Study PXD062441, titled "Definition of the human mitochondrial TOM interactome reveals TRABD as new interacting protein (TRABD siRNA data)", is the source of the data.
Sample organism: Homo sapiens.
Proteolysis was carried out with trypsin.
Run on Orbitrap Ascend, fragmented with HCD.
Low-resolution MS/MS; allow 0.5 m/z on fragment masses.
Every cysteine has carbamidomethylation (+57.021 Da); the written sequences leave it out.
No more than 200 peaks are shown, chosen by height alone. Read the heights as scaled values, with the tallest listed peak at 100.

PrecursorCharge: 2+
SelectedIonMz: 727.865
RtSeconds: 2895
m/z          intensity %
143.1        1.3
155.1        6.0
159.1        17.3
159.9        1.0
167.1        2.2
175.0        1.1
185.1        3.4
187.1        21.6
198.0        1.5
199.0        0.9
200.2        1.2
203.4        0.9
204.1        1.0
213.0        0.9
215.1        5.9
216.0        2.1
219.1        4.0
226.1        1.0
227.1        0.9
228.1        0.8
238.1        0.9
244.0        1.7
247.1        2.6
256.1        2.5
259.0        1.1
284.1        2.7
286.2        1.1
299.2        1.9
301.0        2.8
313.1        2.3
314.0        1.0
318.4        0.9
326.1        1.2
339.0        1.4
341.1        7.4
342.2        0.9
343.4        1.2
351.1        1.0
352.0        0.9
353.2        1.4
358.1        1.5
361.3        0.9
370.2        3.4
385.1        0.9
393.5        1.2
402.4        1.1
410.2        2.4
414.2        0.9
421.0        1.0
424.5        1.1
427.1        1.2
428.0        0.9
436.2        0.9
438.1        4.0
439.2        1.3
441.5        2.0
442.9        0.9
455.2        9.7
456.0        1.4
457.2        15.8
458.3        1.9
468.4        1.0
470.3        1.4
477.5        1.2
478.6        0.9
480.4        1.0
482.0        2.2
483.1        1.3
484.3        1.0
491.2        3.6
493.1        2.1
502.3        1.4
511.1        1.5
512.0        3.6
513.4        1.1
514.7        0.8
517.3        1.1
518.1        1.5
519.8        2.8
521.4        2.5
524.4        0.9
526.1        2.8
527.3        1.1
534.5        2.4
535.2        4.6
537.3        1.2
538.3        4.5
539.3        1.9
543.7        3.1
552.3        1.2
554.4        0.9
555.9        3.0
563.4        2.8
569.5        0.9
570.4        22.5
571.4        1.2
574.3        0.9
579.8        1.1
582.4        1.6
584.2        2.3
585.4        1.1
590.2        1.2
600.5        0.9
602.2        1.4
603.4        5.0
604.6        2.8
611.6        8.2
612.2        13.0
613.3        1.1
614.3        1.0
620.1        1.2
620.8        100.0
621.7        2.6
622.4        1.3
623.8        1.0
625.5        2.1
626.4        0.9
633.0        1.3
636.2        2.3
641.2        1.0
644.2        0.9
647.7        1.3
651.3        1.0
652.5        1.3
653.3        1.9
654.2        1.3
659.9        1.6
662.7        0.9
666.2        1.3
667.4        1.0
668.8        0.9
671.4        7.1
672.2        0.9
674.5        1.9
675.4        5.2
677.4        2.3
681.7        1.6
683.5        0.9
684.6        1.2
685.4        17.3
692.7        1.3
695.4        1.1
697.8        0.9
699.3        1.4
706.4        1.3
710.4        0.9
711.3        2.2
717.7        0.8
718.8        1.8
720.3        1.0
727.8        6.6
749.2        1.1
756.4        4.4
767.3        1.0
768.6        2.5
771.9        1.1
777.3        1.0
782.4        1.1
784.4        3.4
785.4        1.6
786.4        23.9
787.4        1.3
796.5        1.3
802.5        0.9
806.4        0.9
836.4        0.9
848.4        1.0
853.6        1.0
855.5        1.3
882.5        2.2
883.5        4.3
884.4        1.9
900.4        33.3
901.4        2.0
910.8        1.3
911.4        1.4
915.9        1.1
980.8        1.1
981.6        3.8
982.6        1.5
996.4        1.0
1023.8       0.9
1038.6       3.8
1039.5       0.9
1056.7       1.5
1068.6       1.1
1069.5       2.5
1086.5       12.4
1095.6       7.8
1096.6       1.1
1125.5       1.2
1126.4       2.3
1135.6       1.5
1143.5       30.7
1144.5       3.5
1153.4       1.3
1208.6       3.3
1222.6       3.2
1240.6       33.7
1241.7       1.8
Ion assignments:
185.1 y1 +R[Label:13C(6)15N(4)]
256.1 y2 +A
370.2 y3 +N
457.2 y4 +S
570.4 y5 +I
685.4 y6 +D
786.4 y7 +T
900.4 y8 +N
1086.5 y9 +W
543.7 y9^2
1143.5 y10 +G
1240.6 y11 +P
620.8 y11^2
677.4 y12^2 +L
215.1 b2 +TL
167.1 y1-18
883.5 y8-17
1069.5 y9-17
1222.6 y11-18
981.6 b9-17
187.1 a2
341.1 a4
159.1 immonium W
458.3 y4 M+1
571.4 y5 M+1
787.4 y7 M+1
884.4 y8-17 M+1
901.4 y8 M+1
982.6 b9-17 M+1
1144.5 y10 M+1
1241.7 y11 M+1
Candidate: TLPGWNTDISNAR[Label:13C(6)15N(4)]
Assignment confidence: 0.99
Also possible: none in contention
Formula: C56[13C]6H97N15[15N]4O21
Calculated monoisotopic mass: 1453.7189 Da
Explained intensity: 56%
Bond coverage: 12 of 12
Source protein: Adenylosuccinate synthetase isozyme 2 (ADSS2, P30520)
Location: 404-416
Measured neutral mass: 1453.715 Da
Order not shown by the fragments: none